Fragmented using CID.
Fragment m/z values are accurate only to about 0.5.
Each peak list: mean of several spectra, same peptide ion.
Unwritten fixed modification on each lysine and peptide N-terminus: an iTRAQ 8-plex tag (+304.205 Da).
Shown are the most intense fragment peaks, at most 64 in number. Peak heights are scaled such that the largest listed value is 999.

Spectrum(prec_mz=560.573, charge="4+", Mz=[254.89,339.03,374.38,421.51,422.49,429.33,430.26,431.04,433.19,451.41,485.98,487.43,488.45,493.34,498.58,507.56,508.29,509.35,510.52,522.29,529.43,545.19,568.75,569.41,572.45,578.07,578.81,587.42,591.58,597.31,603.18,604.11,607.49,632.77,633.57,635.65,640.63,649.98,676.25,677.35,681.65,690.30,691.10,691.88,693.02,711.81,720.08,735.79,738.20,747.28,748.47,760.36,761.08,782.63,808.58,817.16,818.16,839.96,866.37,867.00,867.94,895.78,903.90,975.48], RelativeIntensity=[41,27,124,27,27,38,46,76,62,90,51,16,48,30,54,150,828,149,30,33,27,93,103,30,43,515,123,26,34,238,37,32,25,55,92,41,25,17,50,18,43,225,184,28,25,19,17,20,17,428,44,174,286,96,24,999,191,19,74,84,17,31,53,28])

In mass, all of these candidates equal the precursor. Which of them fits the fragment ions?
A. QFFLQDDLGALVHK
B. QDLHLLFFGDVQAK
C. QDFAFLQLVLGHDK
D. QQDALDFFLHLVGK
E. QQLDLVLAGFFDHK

The answer is QQDALDFFLHLVGK, option D. Matching the b and y ions to the spectrum gives 5 for A, 6 for B, 6 for C, 23 for D and 6 for E.

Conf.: 99%
Identified fragments:
b4++	374.38
b1+	433.19
y1+	451.41
y2+	508.29
y2+ isotope	509.35
y3+	607.49
b3+	676.25
b3+ isotope	677.35
y9++	690.30
b4+ or y10++	747.28
b10++	760.36
y11++	782.63
b11++	817.16
y13++	903.90
b6+	975.48